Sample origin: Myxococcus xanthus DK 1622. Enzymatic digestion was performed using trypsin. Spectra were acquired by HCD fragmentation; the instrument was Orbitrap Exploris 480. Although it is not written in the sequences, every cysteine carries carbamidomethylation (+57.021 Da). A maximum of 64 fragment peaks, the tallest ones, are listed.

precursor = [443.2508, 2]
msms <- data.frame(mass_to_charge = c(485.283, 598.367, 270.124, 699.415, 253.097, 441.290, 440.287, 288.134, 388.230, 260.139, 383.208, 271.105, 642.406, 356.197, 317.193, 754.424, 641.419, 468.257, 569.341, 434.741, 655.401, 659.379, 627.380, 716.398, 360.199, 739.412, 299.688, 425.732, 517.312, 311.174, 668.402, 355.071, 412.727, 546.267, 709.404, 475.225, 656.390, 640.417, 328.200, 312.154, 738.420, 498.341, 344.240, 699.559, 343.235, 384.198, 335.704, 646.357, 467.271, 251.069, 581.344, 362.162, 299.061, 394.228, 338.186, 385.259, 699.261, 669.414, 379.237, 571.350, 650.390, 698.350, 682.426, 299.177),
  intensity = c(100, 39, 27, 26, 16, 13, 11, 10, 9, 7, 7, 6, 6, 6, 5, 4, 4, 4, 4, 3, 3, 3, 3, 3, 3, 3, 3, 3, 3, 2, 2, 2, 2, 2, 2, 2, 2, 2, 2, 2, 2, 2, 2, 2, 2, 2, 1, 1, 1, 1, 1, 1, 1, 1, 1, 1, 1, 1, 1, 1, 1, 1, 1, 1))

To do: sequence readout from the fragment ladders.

The precursor has m/z 443.2508 and charge 2+, which gives a neutral mass of 884.487 Da.

Stepping through the y ions from the C-terminus, beginning from water plus a proton (19.018):
y? 317.193: +298.175 = a stretch that the mass alone does not identify
y? 388.230: +71.037 = A
y? 485.283: +97.053 = P
y? 598.367: +113.084 = L/I
y? 699.415: +101.048 = T
MH+ minus the last y ion: 186.08 = W

These singly charged ions give only part of the sequence: WTLPA(298.175 Da). Read L as L or I.

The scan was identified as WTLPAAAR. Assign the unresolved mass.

- AAR: calculated 298.175, observed 298.175
Calculated mass 884.487 Da; observed 884.487 Da.

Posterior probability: 0.99
What each peak is: y5 at 485.28, y6 at 598.37, b2-H2O at 270.12, y7 at 699.42, b2 at 288.13, y4 at 388.23, a2 at 260.14, b3-H2O at 383.21, y3 at 317.19, y5-NH3 at 468.26, parent-NH3++ at 434.74, y6++ at 299.69, internal-PAAA at 311.17, y6-NH3 at 581.34